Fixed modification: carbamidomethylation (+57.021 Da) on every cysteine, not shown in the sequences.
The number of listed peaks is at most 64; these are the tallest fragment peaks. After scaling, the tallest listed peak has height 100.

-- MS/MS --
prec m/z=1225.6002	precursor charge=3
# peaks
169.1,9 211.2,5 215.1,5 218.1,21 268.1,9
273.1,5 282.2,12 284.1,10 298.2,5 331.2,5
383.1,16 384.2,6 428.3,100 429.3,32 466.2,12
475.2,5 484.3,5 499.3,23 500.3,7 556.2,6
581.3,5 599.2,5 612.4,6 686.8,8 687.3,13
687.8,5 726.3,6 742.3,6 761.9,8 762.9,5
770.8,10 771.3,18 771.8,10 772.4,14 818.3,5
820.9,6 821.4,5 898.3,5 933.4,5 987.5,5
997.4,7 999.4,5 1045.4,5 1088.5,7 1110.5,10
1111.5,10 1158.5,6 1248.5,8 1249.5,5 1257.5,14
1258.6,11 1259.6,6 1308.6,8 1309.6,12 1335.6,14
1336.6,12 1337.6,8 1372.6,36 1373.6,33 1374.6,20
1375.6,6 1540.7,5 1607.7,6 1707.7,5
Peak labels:
218.1,y2 +AK
331.2,y3 +I
428.3,y4 +P
499.3,y5 +A
612.4,y6 +L
772.4,y7 +C
987.5,y9 +TN
1088.5,y10 +T
1248.5,y11 +C
1335.6,y12 +S
1607.7,y15 +SNA
215.1,b2 +TL
475.2,b4 +LM(+15.99)
997.4,b9
1110.5,b10 +L
1257.5,b11 +F
1372.6,b12 +D
687.3,b12++
1540.7,b14 +PA
771.3,b14++
429.3,y4 M+1
500.3,y5 M+1
1249.5,y11 M+1
1258.6,b11 M+1
1336.6,y12 M+1
1373.6,b12 M+1
Potential peptides:
1. TLLM(+15.99)GVNHDLFDPAVDTIVSNASCTTNCLAPIAK - confident
Mods: oxidation on M4
Chemical formula: C157H256N42O53S3
Mass error: -0.1 ppm
Cleavages seen: 18 of 33
Organism: Trichodesmium erythraeum
Precursor neutral mass: 3673.779 Da
Residues whose order the peaks leave open: T1-L2, L3-M4, G5-D9, P13-A14, V15-V19, S20-A22, T26-N27, A33-K34

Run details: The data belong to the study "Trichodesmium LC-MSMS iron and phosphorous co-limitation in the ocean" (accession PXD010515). The sample was obtained from Trichodesmium erythraeum IMS101. Sample conditions: strain: IMS101. The digesting enzyme was trypsin. What were the spectra measured on? Orbitrap Fusion. The fragment scans are low resolution (about ±0.5 m/z).